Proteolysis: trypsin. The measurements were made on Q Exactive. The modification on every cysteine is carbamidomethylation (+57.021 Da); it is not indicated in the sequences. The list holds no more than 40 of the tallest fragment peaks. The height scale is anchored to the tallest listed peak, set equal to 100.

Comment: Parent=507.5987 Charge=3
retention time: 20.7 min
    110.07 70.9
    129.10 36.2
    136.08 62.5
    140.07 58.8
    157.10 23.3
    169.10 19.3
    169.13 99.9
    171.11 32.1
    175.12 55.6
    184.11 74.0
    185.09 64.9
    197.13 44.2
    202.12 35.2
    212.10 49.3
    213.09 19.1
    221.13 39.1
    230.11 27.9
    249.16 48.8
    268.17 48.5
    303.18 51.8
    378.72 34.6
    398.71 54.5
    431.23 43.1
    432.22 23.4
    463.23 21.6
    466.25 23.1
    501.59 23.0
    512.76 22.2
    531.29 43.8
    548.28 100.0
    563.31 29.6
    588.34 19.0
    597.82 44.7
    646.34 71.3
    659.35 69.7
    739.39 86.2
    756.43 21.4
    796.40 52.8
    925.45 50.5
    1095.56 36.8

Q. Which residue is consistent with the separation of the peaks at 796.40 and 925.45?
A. They sit 129.05 apart, and that matches glutamate (E) (residue mass 129.04).

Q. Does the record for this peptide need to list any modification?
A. No, none.

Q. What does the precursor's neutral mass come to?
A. 1519.774 Da, obtained as 3 × (m/z − 1.00728).

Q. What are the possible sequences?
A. QTPVAVEHQVEQR (very strong)

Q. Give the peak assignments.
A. 110.07 [imm H]; 169.13 [PV-CO internal]; 171.11 [VA internal]; 175.12 [y1]; 197.13 [PV internal]; 202.12 [a2]; 212.10 [b2-H2O]; 213.09 [b2-NH3]; 230.11 [b2]; 268.17 [PVA internal]; 303.18 [y2]; 398.71 [y6++]; 431.23 [y11+++]; 432.22 [y3]; 463.23 [y7++]; 501.59 [prec-H2O+++]; 512.76 [y8++]; 531.29 [y4]; 548.28 [y9++]; 597.82 [y10++]; 646.34 [y11++]; 659.35 [y5]; 796.40 [y6]; 925.45 [y7]; 1095.56 [y9]